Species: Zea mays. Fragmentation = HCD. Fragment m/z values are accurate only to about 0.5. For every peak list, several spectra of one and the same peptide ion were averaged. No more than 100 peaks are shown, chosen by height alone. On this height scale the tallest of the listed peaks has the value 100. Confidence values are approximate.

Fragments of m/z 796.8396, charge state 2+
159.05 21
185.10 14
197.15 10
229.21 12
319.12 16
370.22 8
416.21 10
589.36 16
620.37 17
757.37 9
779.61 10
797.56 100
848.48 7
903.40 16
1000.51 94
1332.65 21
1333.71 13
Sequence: M(+15.99)LGSGMPWPGDEGDK - 0.75; else MLGSGM(+15.99)PWPGDEGDK - 0.10
Ions assigned for the leading candidate:
- Imm-W, 159.05
- y3, 319.12
- y6, 620.37
- a8, 848.48
- y8, 903.40
- y9, 1000.51
- y13, 1332.65
- y13 iso1, 1333.71